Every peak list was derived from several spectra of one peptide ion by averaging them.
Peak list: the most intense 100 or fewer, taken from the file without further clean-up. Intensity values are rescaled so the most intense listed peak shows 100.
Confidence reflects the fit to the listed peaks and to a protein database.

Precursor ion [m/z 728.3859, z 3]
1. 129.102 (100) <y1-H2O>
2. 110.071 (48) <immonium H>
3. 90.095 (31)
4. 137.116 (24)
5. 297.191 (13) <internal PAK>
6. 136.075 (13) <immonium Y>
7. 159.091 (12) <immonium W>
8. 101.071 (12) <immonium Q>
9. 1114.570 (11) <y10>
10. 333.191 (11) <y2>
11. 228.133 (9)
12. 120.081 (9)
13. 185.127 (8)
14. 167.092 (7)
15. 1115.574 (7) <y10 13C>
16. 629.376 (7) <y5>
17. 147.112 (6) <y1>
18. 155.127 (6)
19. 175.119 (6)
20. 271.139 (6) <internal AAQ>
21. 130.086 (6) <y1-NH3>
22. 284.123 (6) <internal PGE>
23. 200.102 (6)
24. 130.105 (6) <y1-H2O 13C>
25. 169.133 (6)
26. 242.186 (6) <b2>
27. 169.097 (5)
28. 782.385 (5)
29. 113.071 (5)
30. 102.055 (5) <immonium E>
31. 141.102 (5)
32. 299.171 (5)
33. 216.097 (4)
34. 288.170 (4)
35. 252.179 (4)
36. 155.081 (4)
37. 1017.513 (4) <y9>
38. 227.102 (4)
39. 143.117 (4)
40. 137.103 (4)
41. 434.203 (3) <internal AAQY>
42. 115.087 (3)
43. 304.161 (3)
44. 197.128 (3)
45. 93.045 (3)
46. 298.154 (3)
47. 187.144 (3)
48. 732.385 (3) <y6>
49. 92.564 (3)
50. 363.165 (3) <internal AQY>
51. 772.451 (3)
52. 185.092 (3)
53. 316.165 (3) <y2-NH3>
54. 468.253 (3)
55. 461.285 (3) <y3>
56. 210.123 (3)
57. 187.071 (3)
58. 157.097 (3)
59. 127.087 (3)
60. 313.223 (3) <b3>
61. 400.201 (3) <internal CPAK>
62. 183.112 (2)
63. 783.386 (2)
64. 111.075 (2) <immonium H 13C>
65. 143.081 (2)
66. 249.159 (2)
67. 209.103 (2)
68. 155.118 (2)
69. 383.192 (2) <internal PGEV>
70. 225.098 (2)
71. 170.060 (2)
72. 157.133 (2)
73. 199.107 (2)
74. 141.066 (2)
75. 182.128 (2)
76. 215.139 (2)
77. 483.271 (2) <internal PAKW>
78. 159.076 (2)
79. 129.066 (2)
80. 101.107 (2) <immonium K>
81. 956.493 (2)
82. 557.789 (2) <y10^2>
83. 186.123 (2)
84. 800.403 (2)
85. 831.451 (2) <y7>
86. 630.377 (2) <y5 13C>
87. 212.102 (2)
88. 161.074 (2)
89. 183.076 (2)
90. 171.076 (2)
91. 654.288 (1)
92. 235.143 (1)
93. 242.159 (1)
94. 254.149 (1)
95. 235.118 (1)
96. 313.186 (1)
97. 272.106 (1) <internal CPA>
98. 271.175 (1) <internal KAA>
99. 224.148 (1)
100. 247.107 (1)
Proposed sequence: IKAAQYVASHPGEVCPAKWK
Reliability: 99%
Mods: none; Explained intensity: 55%; Backbone bonds with an ion: 10 of 19; Stretches of unproven order: I1-K2, A4-H10, G12-E13, P16-A17

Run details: This sample is of Escherichia coli origin. Fragmented by HCD.